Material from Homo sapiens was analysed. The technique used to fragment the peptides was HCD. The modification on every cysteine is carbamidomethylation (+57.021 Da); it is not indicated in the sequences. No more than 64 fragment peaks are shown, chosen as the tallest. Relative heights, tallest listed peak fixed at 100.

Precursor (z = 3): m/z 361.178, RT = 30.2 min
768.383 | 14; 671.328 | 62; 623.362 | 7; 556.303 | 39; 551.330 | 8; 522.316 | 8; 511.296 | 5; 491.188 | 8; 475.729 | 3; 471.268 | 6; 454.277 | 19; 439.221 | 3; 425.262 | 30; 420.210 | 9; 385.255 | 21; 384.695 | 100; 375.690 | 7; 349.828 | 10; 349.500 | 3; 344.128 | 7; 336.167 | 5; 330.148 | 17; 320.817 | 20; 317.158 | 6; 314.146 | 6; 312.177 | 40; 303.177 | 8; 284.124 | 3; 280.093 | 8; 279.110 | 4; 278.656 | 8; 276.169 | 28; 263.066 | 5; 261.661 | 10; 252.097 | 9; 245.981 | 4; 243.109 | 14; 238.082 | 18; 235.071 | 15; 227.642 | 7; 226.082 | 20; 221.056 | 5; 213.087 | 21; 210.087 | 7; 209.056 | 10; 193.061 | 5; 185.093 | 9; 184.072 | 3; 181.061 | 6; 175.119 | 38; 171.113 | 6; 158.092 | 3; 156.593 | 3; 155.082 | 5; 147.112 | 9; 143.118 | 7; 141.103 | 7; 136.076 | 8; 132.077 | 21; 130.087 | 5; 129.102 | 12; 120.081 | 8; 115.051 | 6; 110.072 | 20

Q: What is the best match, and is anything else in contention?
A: NQAPDMLHR
How sure: 0.99

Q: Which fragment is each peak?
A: 110.072 H immonium; 156.593 y2^2; 158.092 y1-NH3; 175.119 y1; 185.093 PD-CO internal; 213.087 PD internal; 226.082 b2-NH3; 243.109 b2; 278.656 y4^2; 284.124 APD internal; 312.177 y2; 314.146 b3; 336.167 y5^2; 344.128 PDM internal; 375.690 y6-H2O^2; 384.695 y6^2; 420.210 y7^2; 425.262 y3; 475.729 y8-NH3^2; 556.303 y4; 671.328 y5; 768.383 y6

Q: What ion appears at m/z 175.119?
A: Identity of m/z 175.119: y1 - the last residue (R), charge 1+.

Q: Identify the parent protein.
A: Ras GTPase-activating protein-binding protein 1 (G3BP1, Q13283), residues 24 to 32.

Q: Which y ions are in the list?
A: y1, y2, y3, y4, y5, y6 and y7.